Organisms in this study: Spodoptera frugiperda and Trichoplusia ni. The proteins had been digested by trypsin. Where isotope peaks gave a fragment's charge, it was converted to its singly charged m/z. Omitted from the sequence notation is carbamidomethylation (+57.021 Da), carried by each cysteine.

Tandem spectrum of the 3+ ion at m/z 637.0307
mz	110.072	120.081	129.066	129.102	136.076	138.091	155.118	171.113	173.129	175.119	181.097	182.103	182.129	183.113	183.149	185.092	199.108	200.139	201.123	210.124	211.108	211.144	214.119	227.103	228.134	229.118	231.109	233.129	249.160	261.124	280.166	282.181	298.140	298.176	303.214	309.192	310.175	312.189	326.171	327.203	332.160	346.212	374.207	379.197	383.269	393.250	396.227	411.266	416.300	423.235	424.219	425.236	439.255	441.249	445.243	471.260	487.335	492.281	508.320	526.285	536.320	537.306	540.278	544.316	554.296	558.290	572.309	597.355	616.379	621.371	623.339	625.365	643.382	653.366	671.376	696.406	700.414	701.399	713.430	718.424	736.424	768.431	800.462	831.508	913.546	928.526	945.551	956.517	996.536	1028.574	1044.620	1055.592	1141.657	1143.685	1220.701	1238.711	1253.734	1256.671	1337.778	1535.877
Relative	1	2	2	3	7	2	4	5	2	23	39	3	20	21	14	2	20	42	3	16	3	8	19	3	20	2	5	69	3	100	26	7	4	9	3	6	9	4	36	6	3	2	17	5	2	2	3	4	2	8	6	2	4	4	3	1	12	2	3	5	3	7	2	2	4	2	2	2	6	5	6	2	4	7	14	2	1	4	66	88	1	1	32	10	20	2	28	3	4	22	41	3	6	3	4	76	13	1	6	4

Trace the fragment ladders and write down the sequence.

The precursor, m/z 637.0307 with charge state 3+, has neutral mass 1908.070 Da.

With water plus a proton (19.018) as the starting point, the y ladder from the C-terminus reads:
y1 175.119: +156.101 = R
y2 303.214: +128.095 = K
y3 416.300: +113.086 = L/I
y4 487.335: +71.035 = A
y5 616.379: +129.044 = E
y6 713.430: +97.051 = P
y7 800.462: +87.032 = S
y8 913.546: +113.084 = L/I
y9 1028.574: +115.028 = D
y10 1141.657: +113.083 = L/I
y11 1238.711: +97.054 = P
y12 1337.778: +99.067 = V
y14 1535.877: +198.099 = a gap, perhaps P + T
The whole peptide (MH+) lies 373.20 above the last y ion, matching an unassigned stretch

From a start of one proton (1.007), the b ions read from the N-terminal end:
b2 261.124: +260.117 = a gap, perhaps L/I + M(+15.99), or P + Y
b3 374.207: +113.083 = L/I
b4 471.260: +97.053 = P
b5 572.309: +101.049 = T
b6 671.376: +99.067 = V
b7 768.431: +97.055 = P
b9 996.536: +228.105 = a gap, perhaps D + L/I, or E + V, or M + P, or N + N

Combined: <260.117>LPTVPLDLSPEALKR. These steps give only the mass of each gap. Mass does not tell L from I, so L stands for either.

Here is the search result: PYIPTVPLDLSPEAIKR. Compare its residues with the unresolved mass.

Gap 260.117 -> PY (260.116)
The peptide's calculated mass is 1908.072 Da.

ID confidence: confident
Interpreted peaks:
imm. Y	136.076
int. PT-CO	171.113
int. TV-CO	173.129
y1	175.119
int. PT-H2O	181.097
int. TV-H2O	183.113
int. IP-CO	183.149
int. SP	185.092
int. PT	199.108
y3-NH3++	200.139
int. TV	201.123
int. IP	211.144
int. PE	227.103
int. LD	229.118
a2	233.129
b2	261.124
int. PTV-H2O	280.166
int. PEA	298.140
int. PTV	298.176
y2	303.214
int. PLD	326.171
a3	346.212
b3	374.207
y3	416.300
int. VPLD	425.236
int. PLDL	439.255
b4	471.260
y4	487.335
int. PLDLS	526.285
a5	544.316
b5-H2O	554.296
b5	572.309
y5	616.379
int. PTVPLD	623.339
a6	643.382
b6-H2O	653.366
b6	671.376
y6-NH3	696.406
y6	713.430
b7	768.431
y7	800.462
y8	913.546
b9	996.536
y9	1028.574
y10	1141.657
y11-H2O	1220.701
y11	1238.711
y12	1337.778
y14	1535.877